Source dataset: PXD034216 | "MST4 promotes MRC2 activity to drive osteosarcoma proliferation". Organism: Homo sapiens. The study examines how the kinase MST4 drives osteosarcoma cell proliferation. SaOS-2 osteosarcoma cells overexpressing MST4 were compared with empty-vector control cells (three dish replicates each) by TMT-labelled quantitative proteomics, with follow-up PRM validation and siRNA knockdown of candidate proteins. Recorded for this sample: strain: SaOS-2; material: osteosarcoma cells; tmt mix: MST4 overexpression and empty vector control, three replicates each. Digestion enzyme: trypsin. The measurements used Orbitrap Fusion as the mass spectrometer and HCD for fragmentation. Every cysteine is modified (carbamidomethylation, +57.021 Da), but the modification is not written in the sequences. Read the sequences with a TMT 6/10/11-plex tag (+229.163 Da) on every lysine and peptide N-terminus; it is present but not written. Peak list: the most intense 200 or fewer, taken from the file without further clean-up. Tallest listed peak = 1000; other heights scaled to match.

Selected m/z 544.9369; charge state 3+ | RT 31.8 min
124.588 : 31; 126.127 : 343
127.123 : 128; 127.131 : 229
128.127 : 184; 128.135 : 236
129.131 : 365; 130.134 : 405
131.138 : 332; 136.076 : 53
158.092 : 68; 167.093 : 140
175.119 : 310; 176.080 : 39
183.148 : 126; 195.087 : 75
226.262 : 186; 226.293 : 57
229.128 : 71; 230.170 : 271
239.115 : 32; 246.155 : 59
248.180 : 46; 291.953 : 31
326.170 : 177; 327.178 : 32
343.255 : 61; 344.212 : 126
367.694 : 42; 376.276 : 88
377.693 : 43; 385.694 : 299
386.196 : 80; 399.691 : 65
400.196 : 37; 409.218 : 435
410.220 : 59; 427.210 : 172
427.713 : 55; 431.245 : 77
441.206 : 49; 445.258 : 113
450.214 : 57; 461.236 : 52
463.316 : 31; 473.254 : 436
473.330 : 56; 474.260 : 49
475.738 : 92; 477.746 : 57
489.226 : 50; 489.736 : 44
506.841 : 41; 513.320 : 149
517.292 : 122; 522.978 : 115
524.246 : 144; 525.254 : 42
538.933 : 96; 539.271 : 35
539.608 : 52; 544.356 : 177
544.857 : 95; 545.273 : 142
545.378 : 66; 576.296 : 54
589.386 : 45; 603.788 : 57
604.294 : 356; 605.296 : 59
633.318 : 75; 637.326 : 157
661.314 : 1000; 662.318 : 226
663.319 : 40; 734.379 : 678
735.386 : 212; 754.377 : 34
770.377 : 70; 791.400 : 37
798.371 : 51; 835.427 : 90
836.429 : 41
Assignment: NEMGHTPLDYAR
P(correct): 0.99
Calculated mass: 1631.7929 Da; Precursor mass error: -2.5 ppm; Bonds covered: 11 of 11; From protein: Mitochondrial disaggregase (CLPB, Q9H078); Species: Homo sapiens; Order not shown by the fragments: none
Ions assigned: [(175.12, "y1+"), (246.16, "y2+"), (409.22, "y3+"), (524.25, "y4+"), (637.33, "y5+"), (734.38, "y6+"), (367.69, "y6++"), (835.43, "y7+"), (344.21, "b1+"), (473.25, "b2+"), (604.29, "b3+"), (661.31, "b4+"), (798.37, "b5+"), (399.69, "b5++"), (450.21, "b6++"), (158.09, "y1-NH3+"), (229.13, "y2-NH3+"), (477.75, "y8-H2O++"), (441.21, "b6-H2O++"), (489.74, "b7-H2O++"), (603.79, "b9-H2O++"), (445.26, "a2+"), (576.30, "a3+"), (633.32, "a4+"), (770.38, "a5+"), (538.93, "p-H2O+++"), (167.09, "internal-GH-CO"), (195.09, "internal-GH"), (239.12, "internal-HT"), (326.17, "internal-PLD"), (136.08, "Y immonium"), (230.17, "whole tag"), (126.13, "reporter"), (127.12, "reporter"), (127.13, "reporter"), (128.13, "reporter"), (128.14, "reporter"), (129.13, "reporter"), (130.13, "reporter"), (131.14, "reporter"), (400.20, "b5++ 13C"), (410.22, "y3+ 13C"), (474.26, "b2+ 13C"), (525.25, "y4+ 13C"), (539.27, "p-H2O+++ 13C"), (539.61, "p-H2O+++ 13C2"), (605.30, "b3+ 13C"), (662.32, "b4+ 13C"), (663.32, "b4+ 13C2"), (735.39, "y6+ 13C"), (836.43, "y7+ 13C")]